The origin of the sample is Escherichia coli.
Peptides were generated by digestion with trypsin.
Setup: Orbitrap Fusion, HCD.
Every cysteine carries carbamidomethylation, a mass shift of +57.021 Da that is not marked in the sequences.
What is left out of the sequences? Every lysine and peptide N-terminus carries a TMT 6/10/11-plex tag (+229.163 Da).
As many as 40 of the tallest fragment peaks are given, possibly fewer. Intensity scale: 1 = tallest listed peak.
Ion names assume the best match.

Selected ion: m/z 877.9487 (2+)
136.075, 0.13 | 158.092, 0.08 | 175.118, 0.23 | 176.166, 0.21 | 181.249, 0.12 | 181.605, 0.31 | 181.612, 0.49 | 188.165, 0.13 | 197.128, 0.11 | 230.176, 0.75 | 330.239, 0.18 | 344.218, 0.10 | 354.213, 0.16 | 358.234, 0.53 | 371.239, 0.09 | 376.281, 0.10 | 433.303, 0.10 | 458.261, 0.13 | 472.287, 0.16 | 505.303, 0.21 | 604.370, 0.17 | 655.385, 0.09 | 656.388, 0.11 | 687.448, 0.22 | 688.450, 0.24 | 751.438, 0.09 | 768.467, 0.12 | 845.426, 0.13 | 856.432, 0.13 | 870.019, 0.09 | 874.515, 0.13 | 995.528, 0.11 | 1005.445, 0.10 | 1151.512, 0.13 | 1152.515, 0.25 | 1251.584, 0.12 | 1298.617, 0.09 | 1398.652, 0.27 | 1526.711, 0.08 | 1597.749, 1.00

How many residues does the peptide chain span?
13 residues in total.

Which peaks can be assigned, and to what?
- 175.12: y1 +R
- 371.24: y3 +PV
- 472.29: y4 +T
- 1151.51: y10
- 358.23: b1 +Q
- 505.30: b2 +F
- 604.37: b3 +V
- 751.44: b4 +F
- 158.09: y1-NH3
- 354.21: y3-NH3
- 330.24: a1

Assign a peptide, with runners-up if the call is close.
QFVFGGECETPVR [0.99]

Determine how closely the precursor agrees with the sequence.
Compared with the calculated m/z (877.9403), the error amounts to +9.6 ppm.

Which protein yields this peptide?
Fructokinase (mak, P23917), residues 270 to 282.

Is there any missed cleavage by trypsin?
No missed sites.

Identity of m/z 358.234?
What appears at m/z 358.234 is b1, namely the first residue (Q), charge 1+.